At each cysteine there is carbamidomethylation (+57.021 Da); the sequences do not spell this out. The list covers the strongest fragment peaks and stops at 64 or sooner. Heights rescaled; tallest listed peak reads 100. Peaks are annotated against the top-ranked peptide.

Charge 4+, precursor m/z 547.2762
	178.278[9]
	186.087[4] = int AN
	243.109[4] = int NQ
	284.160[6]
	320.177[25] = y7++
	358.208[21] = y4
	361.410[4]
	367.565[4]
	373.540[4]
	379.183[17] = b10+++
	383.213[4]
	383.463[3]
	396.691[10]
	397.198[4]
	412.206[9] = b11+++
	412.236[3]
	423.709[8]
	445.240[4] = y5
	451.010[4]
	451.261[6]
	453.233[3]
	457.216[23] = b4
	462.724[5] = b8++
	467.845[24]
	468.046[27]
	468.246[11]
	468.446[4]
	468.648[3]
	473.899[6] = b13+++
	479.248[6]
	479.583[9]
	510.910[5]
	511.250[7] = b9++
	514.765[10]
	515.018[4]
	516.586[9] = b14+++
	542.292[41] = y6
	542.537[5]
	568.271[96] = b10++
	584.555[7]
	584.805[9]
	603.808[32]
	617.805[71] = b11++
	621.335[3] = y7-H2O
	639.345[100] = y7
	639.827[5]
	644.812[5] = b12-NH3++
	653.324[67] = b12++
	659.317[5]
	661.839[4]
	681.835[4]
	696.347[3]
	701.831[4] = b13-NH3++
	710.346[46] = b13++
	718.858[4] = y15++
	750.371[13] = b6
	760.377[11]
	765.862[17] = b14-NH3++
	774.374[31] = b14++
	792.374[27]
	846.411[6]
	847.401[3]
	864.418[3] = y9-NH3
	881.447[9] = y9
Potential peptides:
  NRADHRSSPNVANQPPSPGGK (high)
Modified residues: none
Molecular formula: C89H144N34O31
Calculated mass: 2185.0737 Da
Error: +0.9 ppm

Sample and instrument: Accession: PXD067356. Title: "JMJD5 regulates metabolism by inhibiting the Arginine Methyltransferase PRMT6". Species in the dataset: Homo sapiens and Mus musculus. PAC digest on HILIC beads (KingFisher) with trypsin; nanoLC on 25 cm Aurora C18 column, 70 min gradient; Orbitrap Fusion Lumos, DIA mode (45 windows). Conditions of this sample: genotype: JMJD5 wild type. Enzymatic digestion was performed using trypsin. Acquisition: HCD on Orbitrap Fusion Lumos.